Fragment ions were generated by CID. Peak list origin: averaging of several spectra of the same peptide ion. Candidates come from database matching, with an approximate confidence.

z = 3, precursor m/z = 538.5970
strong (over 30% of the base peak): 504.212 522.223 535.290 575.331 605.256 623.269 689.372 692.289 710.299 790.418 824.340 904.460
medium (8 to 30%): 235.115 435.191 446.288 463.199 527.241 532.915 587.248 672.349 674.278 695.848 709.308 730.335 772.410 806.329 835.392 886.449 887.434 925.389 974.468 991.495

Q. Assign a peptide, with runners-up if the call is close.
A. HPAESTSNTNESVLK (0.99)

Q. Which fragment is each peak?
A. b2 235.115; b4 435.191; y4 446.288; b9 2+ 463.199; b5-H2O 504.212; b5 522.223; prec-NH3 3+ 532.915; y5 575.331; b6-H2O 605.256; b6 623.269; y6-NH3 672.349; y6 689.372; b7-H2O 692.289; b7 710.299; y14-NH3 2+ 730.335; y7-H2O 772.410; y7 790.418; b8-H2O 806.329; b8 824.340; y8-H2O 886.449; y8-NH3 887.434; y8 904.460; b9 925.389; y9-NH3 974.468; y9 991.495

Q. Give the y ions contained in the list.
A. y4, y5, y6, y7, y8 and y9.

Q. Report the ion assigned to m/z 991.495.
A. m/z 991.495: y9, the last 9 residues (SNTNESVLK), charge 1+.

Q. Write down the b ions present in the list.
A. b2, b4, b5, b6, b7, b8 and b9.